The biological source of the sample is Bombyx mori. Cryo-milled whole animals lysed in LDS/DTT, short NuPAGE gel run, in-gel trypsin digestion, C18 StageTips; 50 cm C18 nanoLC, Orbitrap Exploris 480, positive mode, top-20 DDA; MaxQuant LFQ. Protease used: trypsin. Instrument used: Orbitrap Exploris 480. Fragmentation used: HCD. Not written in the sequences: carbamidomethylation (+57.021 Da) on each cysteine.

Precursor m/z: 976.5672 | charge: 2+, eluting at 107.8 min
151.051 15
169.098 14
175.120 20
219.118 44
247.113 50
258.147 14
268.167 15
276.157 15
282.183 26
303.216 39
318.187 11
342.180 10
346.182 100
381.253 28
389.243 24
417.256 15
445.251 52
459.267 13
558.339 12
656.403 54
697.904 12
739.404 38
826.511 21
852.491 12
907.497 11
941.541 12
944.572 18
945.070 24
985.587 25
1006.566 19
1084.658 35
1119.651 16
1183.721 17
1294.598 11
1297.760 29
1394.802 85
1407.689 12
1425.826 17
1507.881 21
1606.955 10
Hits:
* M[+15.9949]VVVLPDKIDGLPAVLEK	0.99
PTMs: oxidation on M1; Elemental formula: C89H154N20O26S; Precursor mass error: +6.9 ppm; Intensity explained: 68%; Bonds covered: 9 of 17; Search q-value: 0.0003; Stretches of unproven order: M1-V2, P6-I9, G11-L12, P13-V15, E17-K18
Explained peaks: 346.182 b3+, 1394.802 y13+, 656.403 y6+, 445.251 b4+, 247.113 b2+, 219.118 a2+, 381.253 b4-CH4SO+, 282.183 b3-CH4SO+, 945.070 precursor-CH4SO++ 13C, 389.243 y3+, 1507.881 y14+, 826.511 y8+, 944.572 precursor-CH4SO++, 1119.651 b11-CH4SO+, 276.157 y2+, 417.256 a4+, 268.167 internal-GLP, 258.147 y2-H2O+, 169.098 internal-PA, 941.541 y9+, 558.339 b5+, 697.904 y13++, 318.187 a3+, 1606.955 y15+